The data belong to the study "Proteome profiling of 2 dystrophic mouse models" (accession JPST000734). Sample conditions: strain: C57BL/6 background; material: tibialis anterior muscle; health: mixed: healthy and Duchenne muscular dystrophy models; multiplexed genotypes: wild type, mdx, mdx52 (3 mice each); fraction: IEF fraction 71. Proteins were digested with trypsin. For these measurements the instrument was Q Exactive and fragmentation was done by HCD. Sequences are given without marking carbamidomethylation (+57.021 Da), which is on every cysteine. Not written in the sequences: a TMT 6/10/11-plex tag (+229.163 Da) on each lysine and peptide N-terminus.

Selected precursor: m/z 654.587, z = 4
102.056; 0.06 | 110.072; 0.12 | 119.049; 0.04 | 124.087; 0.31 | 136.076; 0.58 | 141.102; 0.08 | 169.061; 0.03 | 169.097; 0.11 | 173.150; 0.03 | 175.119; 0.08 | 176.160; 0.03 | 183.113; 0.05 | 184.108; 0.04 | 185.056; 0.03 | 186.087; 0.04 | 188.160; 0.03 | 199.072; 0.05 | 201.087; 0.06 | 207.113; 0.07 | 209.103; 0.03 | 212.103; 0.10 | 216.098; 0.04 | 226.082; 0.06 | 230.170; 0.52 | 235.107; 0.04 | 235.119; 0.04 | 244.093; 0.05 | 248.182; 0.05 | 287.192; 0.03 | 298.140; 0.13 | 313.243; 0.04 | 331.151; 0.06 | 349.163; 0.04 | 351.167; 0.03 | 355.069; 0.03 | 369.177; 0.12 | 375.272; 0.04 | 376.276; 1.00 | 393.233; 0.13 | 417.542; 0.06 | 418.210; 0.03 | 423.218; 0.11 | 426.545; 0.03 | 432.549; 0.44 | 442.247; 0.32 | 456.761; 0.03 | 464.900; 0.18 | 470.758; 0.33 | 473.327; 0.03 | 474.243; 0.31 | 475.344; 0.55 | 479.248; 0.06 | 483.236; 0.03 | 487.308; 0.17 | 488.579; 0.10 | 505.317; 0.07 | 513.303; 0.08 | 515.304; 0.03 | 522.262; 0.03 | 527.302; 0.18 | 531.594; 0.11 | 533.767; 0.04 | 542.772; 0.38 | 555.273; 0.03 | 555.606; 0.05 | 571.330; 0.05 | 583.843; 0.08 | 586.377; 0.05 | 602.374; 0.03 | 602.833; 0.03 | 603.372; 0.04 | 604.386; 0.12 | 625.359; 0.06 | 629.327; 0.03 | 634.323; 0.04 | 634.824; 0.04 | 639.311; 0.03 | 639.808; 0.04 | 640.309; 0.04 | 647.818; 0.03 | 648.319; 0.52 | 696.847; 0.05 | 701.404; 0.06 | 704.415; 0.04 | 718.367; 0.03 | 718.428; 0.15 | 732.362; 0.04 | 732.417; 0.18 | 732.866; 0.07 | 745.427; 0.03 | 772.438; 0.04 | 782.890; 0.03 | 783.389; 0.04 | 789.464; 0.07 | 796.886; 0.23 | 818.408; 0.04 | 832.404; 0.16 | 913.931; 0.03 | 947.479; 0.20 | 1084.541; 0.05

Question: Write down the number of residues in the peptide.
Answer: Residues: 19.

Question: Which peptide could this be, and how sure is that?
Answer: GPYREDHPNPAEAYANEVK
Certainty: very high

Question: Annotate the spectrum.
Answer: 376.276: y1; 475.344: y2; 604.386: y3; 718.428: y4; 789.464: y5; 287.192: b1; 947.479: b6; 474.243: b6^2; 1084.541: b7; 542.772: b7^2; 648.319: b9^2; 432.549: b9^3; 696.847: b10^2; 464.900: b10^3; 732.362: b11^2; 488.579: b11^3; 796.886: b12^2; 531.594: b12^3; 832.404: b13^2; 555.273: b13^3; 913.931: b14^2; 586.377: y3-18; 701.404: y4-17; 772.438: y5-17; 533.767: b7-18^2; 639.311: b9-18^2; 639.808: b9-17^2; 141.102: internal PA-28; 169.097: internal PA; 184.108: internal PN-28; 186.087: internal AN; 201.087: internal AE; 207.113: internal AY-28; 212.103: internal PN; 216.098: internal NE-28; 226.082: internal NE-18; 235.107: internal AY; 235.119: internal HP; 244.093: internal NE; 298.140: internal PAE; 349.163: internal HPN; 369.177: internal PAEA; 102.056: immonium E; 110.072: immonium H; 136.076: immonium Y; 230.170: whole tag; 555.606: b13^3 isotope; 640.309: b9-17^2 isotope; 732.866: b11^2 isotope